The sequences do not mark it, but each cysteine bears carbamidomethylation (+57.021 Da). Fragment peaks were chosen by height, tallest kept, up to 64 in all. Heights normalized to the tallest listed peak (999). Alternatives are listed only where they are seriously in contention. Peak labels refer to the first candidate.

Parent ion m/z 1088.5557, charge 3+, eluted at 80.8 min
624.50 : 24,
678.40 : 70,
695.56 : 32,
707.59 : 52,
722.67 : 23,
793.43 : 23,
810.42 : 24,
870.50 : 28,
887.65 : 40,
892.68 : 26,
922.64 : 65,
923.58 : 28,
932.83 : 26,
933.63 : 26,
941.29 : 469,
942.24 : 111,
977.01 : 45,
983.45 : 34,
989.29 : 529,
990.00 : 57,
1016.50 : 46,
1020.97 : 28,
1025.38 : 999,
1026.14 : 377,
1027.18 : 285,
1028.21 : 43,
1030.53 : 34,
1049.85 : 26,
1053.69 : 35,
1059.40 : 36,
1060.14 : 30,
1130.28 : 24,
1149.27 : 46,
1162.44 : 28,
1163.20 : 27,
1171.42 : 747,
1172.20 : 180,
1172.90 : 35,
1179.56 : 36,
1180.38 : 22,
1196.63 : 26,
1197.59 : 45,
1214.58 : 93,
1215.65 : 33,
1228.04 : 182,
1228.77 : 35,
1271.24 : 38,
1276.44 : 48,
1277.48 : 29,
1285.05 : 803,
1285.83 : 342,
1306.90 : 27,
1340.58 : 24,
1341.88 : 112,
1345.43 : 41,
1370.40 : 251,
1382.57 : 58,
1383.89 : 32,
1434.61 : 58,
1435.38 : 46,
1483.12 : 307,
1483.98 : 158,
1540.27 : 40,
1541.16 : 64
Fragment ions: y19^2 (1025.38), y23^2 (1285.05), y21^2 (1171.42), y27^3 (989.29), y17^2 (941.29), y27^2 (1483.12), y25^2 (1370.40), y22^2 (1228.04), y24^2 (1341.88), b11 (1214.58), b9 (922.64), y6 (707.59), b11-NH3 (1197.59), b11 isotope (1215.65), b7 (695.56), b9 isotope (923.58), b11-H2O (1196.63)
Ranked matches:
#1 SPNPEGINIYEPAPPTGPTQ[+0.9840]RPLETLGNFR, probability 25%
#2 SPNPEGIN[+0.9840]IYEPAPPTGPTQRPLETLGNFR, probability 15%
#3 SPNPEGINIYEPAPPTGPTQRPLETLGN[+0.9840]FR, probability 15%

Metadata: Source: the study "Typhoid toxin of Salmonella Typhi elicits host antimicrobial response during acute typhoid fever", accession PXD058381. Organism of origin: Homo sapiens. Conditions of this sample: material: blood plasma, immunodepleted of 14 abundant proteins. Proteins were digested with trypsin. Mass spectrometer: LTQ Orbitrap Elite. Fragmentation method: CID. MS2 resolution: low (0.5 m/z tolerance).